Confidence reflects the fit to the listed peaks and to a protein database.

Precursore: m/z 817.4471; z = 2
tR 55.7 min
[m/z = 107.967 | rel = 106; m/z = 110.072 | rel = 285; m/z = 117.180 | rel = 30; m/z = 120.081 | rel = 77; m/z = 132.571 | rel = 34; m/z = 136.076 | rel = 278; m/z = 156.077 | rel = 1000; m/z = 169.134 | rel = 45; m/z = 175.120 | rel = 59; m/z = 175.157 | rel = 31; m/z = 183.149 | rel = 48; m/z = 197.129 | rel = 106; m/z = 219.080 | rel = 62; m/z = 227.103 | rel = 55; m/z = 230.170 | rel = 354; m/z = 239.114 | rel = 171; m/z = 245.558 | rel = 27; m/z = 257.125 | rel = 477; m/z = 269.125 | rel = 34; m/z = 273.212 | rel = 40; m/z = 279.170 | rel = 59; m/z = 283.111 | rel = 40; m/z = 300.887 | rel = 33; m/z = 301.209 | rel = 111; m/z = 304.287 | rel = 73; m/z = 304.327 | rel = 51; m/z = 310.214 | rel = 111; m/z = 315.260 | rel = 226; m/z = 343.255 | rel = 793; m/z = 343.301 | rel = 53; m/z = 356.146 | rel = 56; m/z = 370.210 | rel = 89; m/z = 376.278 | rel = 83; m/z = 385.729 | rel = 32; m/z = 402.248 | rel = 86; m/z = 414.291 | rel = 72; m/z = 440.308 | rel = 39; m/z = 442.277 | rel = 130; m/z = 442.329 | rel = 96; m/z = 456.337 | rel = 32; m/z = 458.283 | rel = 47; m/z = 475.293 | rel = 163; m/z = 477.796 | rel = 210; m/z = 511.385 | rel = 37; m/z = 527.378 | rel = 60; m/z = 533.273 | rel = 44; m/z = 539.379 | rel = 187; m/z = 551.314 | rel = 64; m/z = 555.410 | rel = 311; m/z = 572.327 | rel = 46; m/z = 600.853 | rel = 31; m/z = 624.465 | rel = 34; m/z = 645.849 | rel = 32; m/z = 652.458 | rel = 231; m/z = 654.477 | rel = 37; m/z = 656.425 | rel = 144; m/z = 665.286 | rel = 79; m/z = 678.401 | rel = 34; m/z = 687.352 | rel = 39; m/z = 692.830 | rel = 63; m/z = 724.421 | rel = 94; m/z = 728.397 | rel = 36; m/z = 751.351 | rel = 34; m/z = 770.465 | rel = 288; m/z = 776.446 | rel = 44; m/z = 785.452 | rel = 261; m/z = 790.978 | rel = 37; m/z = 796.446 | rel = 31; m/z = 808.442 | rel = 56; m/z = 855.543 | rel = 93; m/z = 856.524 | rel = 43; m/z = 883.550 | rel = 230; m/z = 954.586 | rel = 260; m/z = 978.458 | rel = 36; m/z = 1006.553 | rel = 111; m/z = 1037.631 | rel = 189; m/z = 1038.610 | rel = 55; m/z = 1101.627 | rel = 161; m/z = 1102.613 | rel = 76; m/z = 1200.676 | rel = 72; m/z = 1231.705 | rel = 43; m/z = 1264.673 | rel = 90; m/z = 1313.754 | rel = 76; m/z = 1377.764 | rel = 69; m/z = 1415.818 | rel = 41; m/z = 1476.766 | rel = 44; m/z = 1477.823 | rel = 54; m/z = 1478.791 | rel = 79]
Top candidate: (tmt)-ALLENIAM(ox)YLTH (prob. 99%)
Error: +3.0 ppm; Intensity explained: 47%; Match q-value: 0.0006; Measured neutral mass: 1632.880 Da; Cleavage: one end was not made by the enzyme
Annotated peaks:
- y1, 156.077
- y2, 257.125
- cleaved tag, 230.170
- b5, 770.465
- immonium H, 110.072
- immonium Y, 136.076
- p-CH4SO++, 785.452
- b7, 954.586
- b6, 883.550
- y2-H2O, 239.114
- b8, 1101.627
- b4, 656.425
- b1, 301.209
- b9, 1264.673
- y3, 370.210
- b11, 1478.791
- b2, 414.291
- b10, 1377.764
- int. AM(ox), 219.080
- b3, 527.378
- p-H2O++, 808.442
- y4, 533.273
- a1, 273.212
- y6-CH4SO, 687.352
- y8, 978.458
- y6, 751.351

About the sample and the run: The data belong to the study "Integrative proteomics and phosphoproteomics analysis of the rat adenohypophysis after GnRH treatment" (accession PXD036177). The analysed material came from Rattus norvegicus. The sample: material: adenohypophysis; multiplexed conditions: negative control and GnRH (gonadorelin) treated. Proteins were subjected to digestion with trypsin. Which instrument and fragmentation? Q Exactive HF and HCD.